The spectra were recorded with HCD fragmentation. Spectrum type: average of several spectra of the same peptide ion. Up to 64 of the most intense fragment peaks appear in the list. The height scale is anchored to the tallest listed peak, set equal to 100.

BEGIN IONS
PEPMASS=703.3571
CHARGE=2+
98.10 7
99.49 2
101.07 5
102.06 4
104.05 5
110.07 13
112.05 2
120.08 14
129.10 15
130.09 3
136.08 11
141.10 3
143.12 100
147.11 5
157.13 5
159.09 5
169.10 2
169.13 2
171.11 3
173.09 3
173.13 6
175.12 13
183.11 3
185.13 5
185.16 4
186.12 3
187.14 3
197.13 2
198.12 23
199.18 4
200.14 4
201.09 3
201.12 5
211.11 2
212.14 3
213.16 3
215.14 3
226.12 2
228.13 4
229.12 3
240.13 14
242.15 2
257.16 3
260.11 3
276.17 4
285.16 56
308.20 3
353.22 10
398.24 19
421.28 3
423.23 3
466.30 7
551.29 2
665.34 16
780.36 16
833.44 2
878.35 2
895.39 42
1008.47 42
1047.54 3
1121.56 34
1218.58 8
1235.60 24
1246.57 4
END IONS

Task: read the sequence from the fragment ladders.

The neutral mass calculated from the precursor m/z 703.3571 and charge 2+ is 1404.700 Da.

The y series goes from the C-terminus, and its starting value is water plus a proton (19.018):
y1 175.12: +156.10 = R
y2 276.17: +101.05 = T
y3 423.23: +147.06 = F
y4 551.29: +128.06 = Q
y5 665.34: +114.05 = N
y6 780.36: +115.02 = D
y7 895.39: +115.03 = D
y8 1008.47: +113.08 = L/I
y9 1121.56: +113.09 = L/I
y10 1235.60: +114.04 = N
Interval from the last y ion to the full peptide (MH+): 170.11 = a gap consistent with A + V, or G + L/I

b series, read from the N-terminus, beginning at a proton (1.007):
b(n) 171.11: +170.10 = a gap consistent with A + V, or G + L/I
b(n) 285.16: +114.05 = N
b(n) 398.24: +113.08 = L/I

Sequence with mass gaps: [gap 170.10]NLLDDNQFTR. Each L may be isoleucine.

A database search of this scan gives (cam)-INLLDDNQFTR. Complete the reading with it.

(cam)-I accounts for the 170.10 gap (calc. 170.106).
Calculated mass 1404.700 Da; observed 1404.700 Da.

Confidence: 99%
Fragment ions:
imm Q: 101.07
imm F: 120.08
a1: 143.12
b1: 171.11
y1: 175.12
int NL-CO: 200.14
int LD-CO: 201.12
int NL: 228.13
int LD: 229.12
a2: 257.16
y2: 276.17
b2: 285.16
b3: 398.24
y3: 423.23
y4: 551.29
y5: 665.34
y6: 780.36
y7-NH3: 878.35
y7: 895.39
y8: 1008.47
y9: 1121.56
y10-NH3: 1218.58
y10: 1235.60